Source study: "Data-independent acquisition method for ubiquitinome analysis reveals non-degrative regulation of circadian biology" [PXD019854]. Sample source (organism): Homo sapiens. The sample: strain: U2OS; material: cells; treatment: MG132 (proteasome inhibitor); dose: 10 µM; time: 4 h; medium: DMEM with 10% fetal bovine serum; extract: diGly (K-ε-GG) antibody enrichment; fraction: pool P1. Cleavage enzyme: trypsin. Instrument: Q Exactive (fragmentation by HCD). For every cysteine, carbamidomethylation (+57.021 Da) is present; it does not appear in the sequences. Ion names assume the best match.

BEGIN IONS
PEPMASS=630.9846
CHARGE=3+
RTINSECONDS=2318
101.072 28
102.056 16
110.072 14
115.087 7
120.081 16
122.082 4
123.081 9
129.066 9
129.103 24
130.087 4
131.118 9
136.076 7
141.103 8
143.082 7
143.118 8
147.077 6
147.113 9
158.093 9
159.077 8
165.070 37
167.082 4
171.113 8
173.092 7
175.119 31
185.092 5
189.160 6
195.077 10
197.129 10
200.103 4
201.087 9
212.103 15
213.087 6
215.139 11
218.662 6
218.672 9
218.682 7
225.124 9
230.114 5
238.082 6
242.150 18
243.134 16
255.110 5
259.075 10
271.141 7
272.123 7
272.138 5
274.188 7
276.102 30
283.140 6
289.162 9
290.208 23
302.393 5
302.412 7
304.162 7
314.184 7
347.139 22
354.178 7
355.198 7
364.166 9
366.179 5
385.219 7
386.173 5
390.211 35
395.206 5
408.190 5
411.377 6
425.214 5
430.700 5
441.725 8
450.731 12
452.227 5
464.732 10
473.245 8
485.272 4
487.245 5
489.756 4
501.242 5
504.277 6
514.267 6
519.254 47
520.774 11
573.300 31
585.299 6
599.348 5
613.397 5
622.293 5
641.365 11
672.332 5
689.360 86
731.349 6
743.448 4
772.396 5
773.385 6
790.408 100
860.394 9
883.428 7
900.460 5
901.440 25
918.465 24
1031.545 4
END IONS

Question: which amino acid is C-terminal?
Residue: arginine (R).

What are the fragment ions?
imm(Q) at 101.072, imm(E) at 102.056, internal AA-CO at 115.087, internal AA at 143.082, internal GL-CO at 143.118, y1-NH3 at 158.093, internal TG at 159.077, internal GL at 171.113, internal AE-CO at 173.092, y1 at 175.119, internal QA at 200.103, internal AE at 201.087, b2-CH4SO at 212.103, internal EL-CO at 215.139, internal EL-H2O at 225.124, internal QT at 230.114, internal LQ at 242.150, internal EL at 243.134, b2-NH3 at 259.075, internal AAE at 272.123, y2-NH3 at 272.138, b2 at 276.102, b3-CH4SO at 283.140, y2 at 289.162, internal AK(+114.04) at 314.184, b3 at 347.139, b6++ at 366.179, internal AK(+114.04)A at 385.219, y3 at 390.211, b7++ at 430.700, y8-H2O++ at 450.731, b8++ at 487.245, y4-H2O at 501.242, y4 at 519.254, y6-NH3 at 672.332, y6 at 689.360, b6 at 731.349, y7-H2O at 772.396, y7-NH3 at 773.385, y7 at 790.408, b7 at 860.394, y8-H2O at 900.460, y8-NH3 at 901.440, y8 at 918.465, y9 at 1031.545

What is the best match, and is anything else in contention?
M(+15.99)QAK(+114.04)AAELQTGLETNR
Confidence: 99%